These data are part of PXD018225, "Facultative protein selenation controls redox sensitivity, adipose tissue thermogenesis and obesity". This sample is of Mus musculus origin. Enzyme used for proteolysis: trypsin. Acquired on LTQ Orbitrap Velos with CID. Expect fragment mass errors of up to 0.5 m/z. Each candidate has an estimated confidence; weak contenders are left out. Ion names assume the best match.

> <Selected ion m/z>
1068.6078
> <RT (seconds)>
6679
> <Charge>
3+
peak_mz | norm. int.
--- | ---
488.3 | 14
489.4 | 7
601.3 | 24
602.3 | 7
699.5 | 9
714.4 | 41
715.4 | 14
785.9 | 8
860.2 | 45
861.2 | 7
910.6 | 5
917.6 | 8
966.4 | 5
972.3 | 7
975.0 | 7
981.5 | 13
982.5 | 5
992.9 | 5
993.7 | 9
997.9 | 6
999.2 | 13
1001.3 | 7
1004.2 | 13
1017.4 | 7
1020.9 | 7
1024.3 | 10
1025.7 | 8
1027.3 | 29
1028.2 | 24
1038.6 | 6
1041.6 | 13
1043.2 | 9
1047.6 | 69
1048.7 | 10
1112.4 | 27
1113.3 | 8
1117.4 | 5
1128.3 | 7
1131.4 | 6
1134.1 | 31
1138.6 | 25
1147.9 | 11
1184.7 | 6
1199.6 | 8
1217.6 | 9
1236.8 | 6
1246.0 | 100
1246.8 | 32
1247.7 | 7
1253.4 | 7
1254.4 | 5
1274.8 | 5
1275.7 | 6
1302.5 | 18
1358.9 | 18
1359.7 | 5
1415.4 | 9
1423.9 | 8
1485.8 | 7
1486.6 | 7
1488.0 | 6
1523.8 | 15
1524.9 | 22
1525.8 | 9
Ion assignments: 1246.0 -> y18^2, 860.2 -> y11^2, 714.4 -> b4, 1112.4 -> y15^2, 1138.6 -> y16-H2O^2, 601.3 -> b3, 1302.5 -> y19^2, 715.4 -> b4 isotope, 488.3 -> b2, 981.5 -> b7, 999.2 -> y13^2, 1147.9 -> y16^2, 1217.6 -> y8, 699.5 -> y4, 1199.6 -> y8-H2O, 917.6 -> y12^2, 1253.4 -> b18^2, 1486.6 -> b11 isotope, 1485.8 -> b11, 1236.8 -> y18-H2O^2, 1131.4 -> b16^2, 910.6 -> b6, 1274.8 -> y9, 982.5 -> b7 isotope
Proposed peptides:
1. [TMT6plex]-EEIIPVAPEYDK[TMT6plex]SGE[Dehydrated]YPFPLIK[TMT6plex]: 0.75
2. [TMT6plex]-EEIIPVAPEYDK[TMT6plex]S[Dehydrated]GEYPFPLIK[TMT6plex]: 0.10
Positional isomers that this scan does not fully resolve.
Source protein: Medium-chain specific acyl-CoA dehydrogenase, mitochondrial (Acadm, P45952); Protein's organism: Mus musculus